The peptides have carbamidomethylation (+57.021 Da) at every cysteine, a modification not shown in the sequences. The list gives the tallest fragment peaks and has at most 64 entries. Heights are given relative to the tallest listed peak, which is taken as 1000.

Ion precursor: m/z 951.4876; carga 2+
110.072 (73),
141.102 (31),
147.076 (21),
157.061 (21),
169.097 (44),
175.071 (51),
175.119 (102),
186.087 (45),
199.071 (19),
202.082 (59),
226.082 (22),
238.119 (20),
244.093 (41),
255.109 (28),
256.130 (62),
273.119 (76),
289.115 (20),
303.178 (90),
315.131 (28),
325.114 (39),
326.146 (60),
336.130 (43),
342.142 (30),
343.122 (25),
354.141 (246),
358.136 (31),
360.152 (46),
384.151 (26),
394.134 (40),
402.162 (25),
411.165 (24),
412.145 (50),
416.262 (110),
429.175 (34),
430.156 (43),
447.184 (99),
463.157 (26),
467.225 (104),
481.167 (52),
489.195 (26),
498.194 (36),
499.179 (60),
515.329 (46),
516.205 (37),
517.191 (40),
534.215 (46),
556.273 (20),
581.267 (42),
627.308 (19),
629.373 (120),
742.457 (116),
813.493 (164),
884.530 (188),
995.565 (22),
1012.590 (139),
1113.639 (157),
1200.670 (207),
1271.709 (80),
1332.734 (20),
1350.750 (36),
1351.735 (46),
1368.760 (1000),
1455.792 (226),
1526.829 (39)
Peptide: SSSNASPASTQAALNVIQR
ID confidence: 99%
Molecular formula: C77H132N26O30 | Calculated monoisotopic mass: 1900.9603 Da
Ion assignments: internal PA-28 at 141.102, a2 at 147.076, b2-18 at 157.061, internal PA at 169.097, b2 at 175.071, y1 at 175.119, internal NA at 186.087, internal SN at 202.082, internal ASP-18 at 238.119, b3-18 at 244.093, internal SNA-18 at 255.109, internal ASP at 256.130, internal SNA at 273.119, internal SSN at 289.115, y2 at 303.178, b4-18 at 358.136, internal SSNA at 360.152, y3 at 416.262, b5-18 at 429.175, b5-17 at 430.156, b5 at 447.184, y4 at 515.329, b6-18 at 516.205, b6-17 at 517.191, b6 at 534.215, internal PASTQA at 556.273, y5 at 629.373, y6 at 742.457, y7 at 813.493, y8 at 884.530, y9-17 at 995.565, y9 at 1012.590, y10 at 1113.639, y11 at 1200.670, y12 at 1271.709, y13-18 at 1350.750, y13-17 at 1351.735, y13 at 1368.760, y14 at 1455.792, y15 at 1526.829

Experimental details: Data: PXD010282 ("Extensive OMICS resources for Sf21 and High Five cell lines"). Organisms in this study: Spodoptera frugiperda and Trichoplusia ni. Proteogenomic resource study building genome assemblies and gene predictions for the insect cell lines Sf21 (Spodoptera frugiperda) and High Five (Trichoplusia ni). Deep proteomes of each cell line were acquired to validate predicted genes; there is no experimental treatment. Experimental condition: strain: Sf21; material: cells; extract: tryptic peptides, high pH reversed-phase prefractionated; method: MaxQuant Andromeda peak list, HCD FTMS. Digestion enzyme: trypsin. Charge deconvolution was applied to those fragments whose charge was readable.